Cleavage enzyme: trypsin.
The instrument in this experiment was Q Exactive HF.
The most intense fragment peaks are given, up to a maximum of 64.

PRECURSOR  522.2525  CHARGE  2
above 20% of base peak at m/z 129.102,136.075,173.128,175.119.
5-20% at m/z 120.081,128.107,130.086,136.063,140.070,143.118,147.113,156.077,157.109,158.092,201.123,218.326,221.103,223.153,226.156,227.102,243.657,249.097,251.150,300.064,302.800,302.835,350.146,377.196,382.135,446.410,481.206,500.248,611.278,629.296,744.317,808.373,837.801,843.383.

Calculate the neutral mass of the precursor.
Mass (neutral) 1042.490 Da, computed as (m/z − 1.00728) × 2.

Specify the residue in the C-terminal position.
K = lysine.

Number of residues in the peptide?
Residues: 9.

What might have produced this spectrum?
1) SIVDEHTDK | confident

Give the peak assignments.
173.128 = a2; 129.102 = y1-H2O; 147.113 = y1; 201.123 = b2; 130.086 = y1-NH3; 843.383 = y7; 500.248 = y4; 744.317 = y6; 629.296 = y5; 382.135 = DEH internal; 611.278 = y5-H2O; 481.206 = VDEH internal